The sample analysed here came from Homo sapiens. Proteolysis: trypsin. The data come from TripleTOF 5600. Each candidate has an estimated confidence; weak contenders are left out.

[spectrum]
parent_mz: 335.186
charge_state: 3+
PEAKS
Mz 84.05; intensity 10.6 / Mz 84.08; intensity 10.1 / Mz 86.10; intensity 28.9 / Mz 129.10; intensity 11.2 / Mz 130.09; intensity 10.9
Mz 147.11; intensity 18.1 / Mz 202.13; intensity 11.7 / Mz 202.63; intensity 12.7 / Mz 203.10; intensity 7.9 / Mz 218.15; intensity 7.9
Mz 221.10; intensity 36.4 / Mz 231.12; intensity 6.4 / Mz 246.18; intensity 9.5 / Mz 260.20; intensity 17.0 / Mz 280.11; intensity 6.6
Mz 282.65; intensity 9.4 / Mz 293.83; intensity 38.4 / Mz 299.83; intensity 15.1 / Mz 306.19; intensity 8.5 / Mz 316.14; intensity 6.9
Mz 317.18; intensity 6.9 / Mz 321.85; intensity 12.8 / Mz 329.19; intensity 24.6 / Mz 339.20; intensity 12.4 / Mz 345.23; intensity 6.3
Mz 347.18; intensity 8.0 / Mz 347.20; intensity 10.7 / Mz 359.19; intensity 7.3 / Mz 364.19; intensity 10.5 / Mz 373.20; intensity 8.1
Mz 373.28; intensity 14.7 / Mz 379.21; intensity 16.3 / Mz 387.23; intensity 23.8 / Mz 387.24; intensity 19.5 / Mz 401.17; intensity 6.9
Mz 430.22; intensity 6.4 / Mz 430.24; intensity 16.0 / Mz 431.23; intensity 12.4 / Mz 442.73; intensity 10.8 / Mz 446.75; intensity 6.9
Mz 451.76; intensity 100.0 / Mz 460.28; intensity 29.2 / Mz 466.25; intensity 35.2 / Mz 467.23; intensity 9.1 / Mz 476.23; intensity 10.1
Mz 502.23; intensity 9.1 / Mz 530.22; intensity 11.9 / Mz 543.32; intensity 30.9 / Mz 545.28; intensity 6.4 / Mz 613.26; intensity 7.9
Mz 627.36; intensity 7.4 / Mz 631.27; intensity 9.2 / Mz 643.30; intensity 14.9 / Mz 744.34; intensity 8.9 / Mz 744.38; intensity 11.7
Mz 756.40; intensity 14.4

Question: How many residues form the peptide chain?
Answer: Its length is 8 residues.

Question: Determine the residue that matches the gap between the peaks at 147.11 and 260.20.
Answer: Difference 113.09, in line with leucine or isoleucine (L/I) (residue mass 113.08).

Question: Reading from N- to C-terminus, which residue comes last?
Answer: K (lysine).

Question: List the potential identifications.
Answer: TERDELLK
How sure: 99%

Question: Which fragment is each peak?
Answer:
ion	m/z
y1	147.11
y2	260.20
y3	373.28
y6^2	387.23
y7^2	451.76
b4	502.23
b5	631.27
b5^2	316.14
b6	744.34
y1-18	129.10
y1-17	130.09
b5-18	613.26
a2	203.10
p-18^3	329.19
imm(E-18)	84.05
imm(K-17)	84.08
imm(L/I)	86.10

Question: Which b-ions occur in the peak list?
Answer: b4, b5 and b6.